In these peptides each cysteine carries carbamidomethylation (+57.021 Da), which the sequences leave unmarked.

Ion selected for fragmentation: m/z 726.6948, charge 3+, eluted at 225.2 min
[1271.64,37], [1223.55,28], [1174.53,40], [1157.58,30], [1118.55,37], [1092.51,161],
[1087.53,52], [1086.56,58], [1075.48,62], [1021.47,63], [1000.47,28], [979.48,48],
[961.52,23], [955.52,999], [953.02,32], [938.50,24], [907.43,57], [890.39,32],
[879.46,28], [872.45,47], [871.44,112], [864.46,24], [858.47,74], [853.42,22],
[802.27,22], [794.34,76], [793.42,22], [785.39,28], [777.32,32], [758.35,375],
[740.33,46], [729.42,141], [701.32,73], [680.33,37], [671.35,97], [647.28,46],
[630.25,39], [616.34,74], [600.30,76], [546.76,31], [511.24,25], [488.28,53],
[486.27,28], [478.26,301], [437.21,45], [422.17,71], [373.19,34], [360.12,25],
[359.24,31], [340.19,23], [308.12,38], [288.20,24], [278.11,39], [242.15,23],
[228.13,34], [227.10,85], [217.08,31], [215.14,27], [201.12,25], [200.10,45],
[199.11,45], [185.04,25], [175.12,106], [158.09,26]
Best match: SGYNPGAFINAMPELQEALR, probability 99%
Mods: none; Formula: C96H148N26O30S; Precursor neutral mass: 2177.063 Da; Order not fixed by the main ion series: S1-Y3, P5-A7
Assignments:
[1271.64,37] = y11, [1223.55,28] = b12, [1174.53,40] = ?, [1157.58,30] = y10, [1118.55,37] = ?, [1092.51,161] = b11,
[1087.53,52] = ?, [1086.56,58] = y9, [1075.48,62] = b11-NH3, [1021.47,63] = b10, [1000.47,28] = ?, [979.48,48] = ?,
[961.52,23] = ?, [955.52,999] = y8, [953.02,32] = ?, [938.50,24] = y8-NH3, [907.43,57] = b9, [890.39,32] = ?,
[879.46,28] = ?, [872.45,47] = ?, [871.44,112] = ?, [864.46,24] = ?, [858.47,74] = y7, [853.42,22] = ?,
[802.27,22] = ?, [794.34,76] = b8, [793.42,22] = ?, [785.39,28] = ?, [777.32,32] = b8-NH3, [758.35,375] = ?,
[740.33,46] = ?, [729.42,141] = y6, [701.32,73] = ?, [680.33,37] = ?, [671.35,97] = ?, [647.28,46] = b7,
[630.25,39] = b7-NH3, [616.34,74] = y5, [600.30,76] = ?, [546.76,31] = ?, [511.24,25] = ?, [488.28,53] = y4,
[486.27,28] = int(PGAFI), [478.26,301] = y8 2+, [437.21,45] = ?, [422.17,71] = b4, [373.19,34] = int(PGAF), [360.12,25] = ?,
[359.24,31] = y3, [340.19,23] = ?, [308.12,38] = b3, [288.20,24] = y2, [278.11,39] = int(YN), [242.15,23] = int(LQ),
[228.13,34] = int(IN), [227.10,85] = int(PE), [217.08,31] = ?, [215.14,27] = ?, [201.12,25] = ?, [200.10,45] = ?,
[199.11,45] = int(PE-CO), [185.04,25] = ?, [175.12,106] = y1, [158.09,26] = y1-NH3

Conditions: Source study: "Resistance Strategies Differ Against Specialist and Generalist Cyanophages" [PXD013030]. The sample: organism: Synechococcus; treatment: cyanophage infection. Proteins were subjected to digestion with trypsin. Fragment spectra were generated by HCD and measured on Q Exactive.